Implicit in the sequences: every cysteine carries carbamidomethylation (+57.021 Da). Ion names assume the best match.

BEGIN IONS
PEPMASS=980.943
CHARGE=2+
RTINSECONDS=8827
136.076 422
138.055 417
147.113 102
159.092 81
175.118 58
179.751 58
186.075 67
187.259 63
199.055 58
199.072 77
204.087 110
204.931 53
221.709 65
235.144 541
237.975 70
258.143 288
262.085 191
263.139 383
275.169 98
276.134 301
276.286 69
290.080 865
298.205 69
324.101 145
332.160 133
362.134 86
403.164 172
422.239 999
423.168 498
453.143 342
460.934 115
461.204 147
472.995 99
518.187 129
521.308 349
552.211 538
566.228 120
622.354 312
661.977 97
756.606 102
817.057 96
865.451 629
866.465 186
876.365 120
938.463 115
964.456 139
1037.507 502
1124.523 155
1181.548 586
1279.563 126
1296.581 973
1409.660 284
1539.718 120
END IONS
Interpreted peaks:
| m/z | ion |
|---|---|
| 136.076 | imm(Y) |
| 147.113 | y1 |
| 159.092 | imm(W) |
| 235.144 | a2 |
| 258.143 | y2-17 |
| 262.085 | internal CE-28 |
| 263.139 | b2 |
| 275.169 | y2 |
| 276.134 | internal FQ |
| 290.080 | internal CE |
| 324.101 | internal YC |
| 403.164 | internal CEI |
| 422.239 | y3 |
| 423.168 | b3 |
| 453.143 | internal YCE |
| 518.187 | internal CEID |
| 521.308 | y4 |
| 552.211 | b4 |
| 566.228 | internal YCEI |
| 622.354 | y5 |
| 865.451 | y7 |
| 1037.507 | y9 |
| 1124.523 | y10 |
| 1181.548 | y11 |
| 1279.563 | y12-17 |
| 1296.581 | y12 |
| 1409.660 | y13 |
Putative peptide: VYCEIDGSGN(deam)GWTVFQK, 0.99
Molecular formula: C87H125N21O29S; Calculated mass: 1959.8673 Da; Matched intensity: 78%; Bond coverage: 13 of 16; Protein: Fibrinogen gamma chain (FGG, P02679); Residues: 206-222; Protein's organism: Homo sapiens; Measured neutral mass: 1959.871 Da

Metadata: The sample comes from Homo sapiens. Experimental condition: material: omental adipose tissue; method: label-free, Q Exactive. The technique used to fragment the peptides was HCD.